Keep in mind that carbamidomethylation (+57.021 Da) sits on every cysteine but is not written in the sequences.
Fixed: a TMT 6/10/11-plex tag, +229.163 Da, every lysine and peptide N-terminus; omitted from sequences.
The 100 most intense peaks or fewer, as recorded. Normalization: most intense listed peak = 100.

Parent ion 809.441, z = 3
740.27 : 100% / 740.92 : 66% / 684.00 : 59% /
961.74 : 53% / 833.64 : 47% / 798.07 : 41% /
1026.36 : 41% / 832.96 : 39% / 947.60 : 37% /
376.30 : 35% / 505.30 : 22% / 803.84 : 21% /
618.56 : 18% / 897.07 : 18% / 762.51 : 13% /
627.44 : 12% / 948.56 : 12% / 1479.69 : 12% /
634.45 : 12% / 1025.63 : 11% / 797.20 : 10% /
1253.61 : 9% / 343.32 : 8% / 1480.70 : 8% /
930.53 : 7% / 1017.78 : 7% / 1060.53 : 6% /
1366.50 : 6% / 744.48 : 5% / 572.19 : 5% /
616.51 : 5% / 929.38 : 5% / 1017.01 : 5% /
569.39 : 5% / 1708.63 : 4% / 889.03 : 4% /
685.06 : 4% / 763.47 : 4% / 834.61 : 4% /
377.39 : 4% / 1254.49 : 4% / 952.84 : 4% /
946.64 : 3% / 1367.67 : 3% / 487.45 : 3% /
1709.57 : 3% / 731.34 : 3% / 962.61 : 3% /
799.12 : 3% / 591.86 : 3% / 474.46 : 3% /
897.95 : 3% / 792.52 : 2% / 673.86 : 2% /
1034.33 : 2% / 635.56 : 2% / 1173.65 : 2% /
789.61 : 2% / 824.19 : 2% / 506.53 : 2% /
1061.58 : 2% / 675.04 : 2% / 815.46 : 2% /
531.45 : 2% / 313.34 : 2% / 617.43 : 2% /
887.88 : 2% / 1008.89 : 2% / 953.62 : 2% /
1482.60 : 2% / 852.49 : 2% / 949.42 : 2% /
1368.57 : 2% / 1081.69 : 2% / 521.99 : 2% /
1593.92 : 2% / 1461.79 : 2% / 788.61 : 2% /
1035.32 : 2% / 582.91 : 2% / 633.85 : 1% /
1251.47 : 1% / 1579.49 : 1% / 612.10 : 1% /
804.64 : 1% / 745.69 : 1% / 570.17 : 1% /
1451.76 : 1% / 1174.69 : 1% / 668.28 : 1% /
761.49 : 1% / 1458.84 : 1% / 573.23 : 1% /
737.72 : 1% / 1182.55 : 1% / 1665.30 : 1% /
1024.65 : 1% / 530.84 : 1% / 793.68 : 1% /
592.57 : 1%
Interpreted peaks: y1+ 376.30, y2+ 505.30, y3+ 634.45, y4+ 762.51, y5+ 833.64, y6+ 947.60, y6++ 474.46, y7+ 1060.53, y8+ 1173.65, b1+ 343.32, b3+ 569.39, b9++ 591.86, b10+ 1253.61, b10++ 627.44, b11++ 684.00, b12+ 1479.69, b12++ 740.27, b13++ 797.20, b14++ 832.96, b15++ 897.07, b16++ 961.74, b17++ 1026.36, y2-H2O+ 487.45, y3-H2O+ 616.51, y4-H2O+ 744.48, y6-NH3+ 930.53, b10-H2O++ 618.56, b14-H2O++ 824.19, precursor-H2O+++ 803.84, y1+ isotope 377.39, y3-H2O+ isotope 617.43, y3+ isotope 635.56, y4+ isotope 763.47, y5+ isotope 834.61, y6+ isotope 948.56, y7+ isotope 1061.58, y8+ isotope 1174.69, b10+ isotope 1254.49, b12+ isotope 1480.70
Candidates, best first:
1. IPEPADTQTALINAQEEK (prob. 99%)
Molecular formula: C100[13C]8H178N24[15N]2O36; Intensity explained: 72%; Bonds covered: 11 of 17; Protein match: ATP synthase subunit d, mitochondrial (ATP5PD, A0A671Z023); Neutral mass: 2425.301 Da

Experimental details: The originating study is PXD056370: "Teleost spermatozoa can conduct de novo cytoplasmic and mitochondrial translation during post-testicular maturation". Sampled organism(s): Sparus aurata. Enzymatic digestion was performed using trypsin. Ions fragmented via CID. Fragment tolerance: 0.5 m/z.